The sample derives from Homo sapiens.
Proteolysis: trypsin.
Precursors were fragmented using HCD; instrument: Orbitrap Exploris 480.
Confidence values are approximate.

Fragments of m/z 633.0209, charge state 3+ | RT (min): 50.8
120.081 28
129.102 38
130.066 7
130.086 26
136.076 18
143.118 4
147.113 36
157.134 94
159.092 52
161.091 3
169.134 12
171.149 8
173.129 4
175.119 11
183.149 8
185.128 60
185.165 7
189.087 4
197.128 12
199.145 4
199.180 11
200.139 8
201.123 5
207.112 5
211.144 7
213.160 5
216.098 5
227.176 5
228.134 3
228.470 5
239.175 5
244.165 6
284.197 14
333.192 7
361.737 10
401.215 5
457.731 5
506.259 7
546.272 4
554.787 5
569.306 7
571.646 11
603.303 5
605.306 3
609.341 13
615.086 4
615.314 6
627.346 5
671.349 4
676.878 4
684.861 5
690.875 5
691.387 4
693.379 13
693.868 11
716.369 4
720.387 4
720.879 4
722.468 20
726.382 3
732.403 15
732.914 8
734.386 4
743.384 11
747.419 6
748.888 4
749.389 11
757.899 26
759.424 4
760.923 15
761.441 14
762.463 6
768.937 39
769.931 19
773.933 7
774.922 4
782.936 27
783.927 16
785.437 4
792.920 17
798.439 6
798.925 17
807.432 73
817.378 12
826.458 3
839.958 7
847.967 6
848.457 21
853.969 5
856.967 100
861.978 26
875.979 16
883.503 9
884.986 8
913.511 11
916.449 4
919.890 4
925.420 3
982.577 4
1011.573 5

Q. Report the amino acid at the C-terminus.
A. Lysine (K).

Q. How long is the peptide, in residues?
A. Peptide length = 16 residues.

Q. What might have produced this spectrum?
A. ALVVEMSRPRPLNTWK
Confidence in the match: 0.99

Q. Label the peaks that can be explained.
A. 856.967 is y14²⁺; 157.134 is a2; 807.432 is y13²⁺; 185.128 is b2; 159.092 is imm. W; 129.102 is y1-H2O; 147.113 is y1; 782.936 is b14²⁺; 130.086 is y1-NH3; 757.899 is y12²⁺; 848.457 is y14-NH3²⁺; 798.925 is y13-NH3²⁺; 875.979 is b15²⁺; 284.197 is b3; 609.341 is y15³⁺; 693.379 is y11²⁺; 749.389 is y12-NH3²⁺; 571.646 is y14³⁺; 913.511 is y15²⁺; 171.149 is int VV-CO; 183.149 is int PL-CO; 200.139 is int LN-CO; 333.192 is y2; 773.933 is b14-H2O²⁺; 185.165 is int LV-CO; 211.144 is int PL; 847.967 is y14-H2O²⁺; 1011.573 is y8; 627.346 is parent-NH3³⁺; 684.861 is y11-NH3²⁺; 216.098 is int NT; 213.160 is int LV; 199.145 is int VV; 748.888 is y12-H2O²⁺; 228.134 is int LN